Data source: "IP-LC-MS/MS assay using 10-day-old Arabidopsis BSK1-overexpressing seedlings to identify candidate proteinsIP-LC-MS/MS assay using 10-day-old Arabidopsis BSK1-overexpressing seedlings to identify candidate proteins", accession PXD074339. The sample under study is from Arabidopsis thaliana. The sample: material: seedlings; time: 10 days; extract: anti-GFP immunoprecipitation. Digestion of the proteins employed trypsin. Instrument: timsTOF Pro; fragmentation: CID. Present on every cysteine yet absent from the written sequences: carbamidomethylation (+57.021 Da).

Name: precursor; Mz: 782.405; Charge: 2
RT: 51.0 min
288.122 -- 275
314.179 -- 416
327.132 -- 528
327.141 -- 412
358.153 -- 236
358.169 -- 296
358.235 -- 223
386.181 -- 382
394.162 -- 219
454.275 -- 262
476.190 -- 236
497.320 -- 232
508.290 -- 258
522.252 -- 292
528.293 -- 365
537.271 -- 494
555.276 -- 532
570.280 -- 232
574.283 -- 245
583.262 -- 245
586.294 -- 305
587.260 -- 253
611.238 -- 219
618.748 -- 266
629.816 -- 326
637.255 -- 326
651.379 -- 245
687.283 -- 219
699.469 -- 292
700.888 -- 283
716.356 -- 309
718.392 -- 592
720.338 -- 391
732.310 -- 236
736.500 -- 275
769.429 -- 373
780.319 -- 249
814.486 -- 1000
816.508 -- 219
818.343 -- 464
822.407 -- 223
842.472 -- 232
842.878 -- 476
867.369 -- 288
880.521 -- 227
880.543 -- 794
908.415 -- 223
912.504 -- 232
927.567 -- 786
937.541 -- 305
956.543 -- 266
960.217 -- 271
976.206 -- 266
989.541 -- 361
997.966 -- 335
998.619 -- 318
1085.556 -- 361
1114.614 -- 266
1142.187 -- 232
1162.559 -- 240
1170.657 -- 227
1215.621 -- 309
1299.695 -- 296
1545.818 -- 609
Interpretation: YTEGDALDALQLVR
Chance of being right: 0.85
Chemical formula: C68H110N18O24; Calculated mass: 1562.7940 Da; Neutral mass: 1562.795 Da; Specificity: one end was not made by the enzyme; Order not shown by the fragments: G4-D5, A9-R14
Peak identities: 394.162: b(3); 497.320: y(4)-H2O; 637.255: b(6); 699.469: y(6); 700.888: y(13)++; 732.310: b(7)-H2O; 814.486: y(7); 927.567: y(8); 998.619: y(9); 1170.657: y(11); 1299.695: y(12)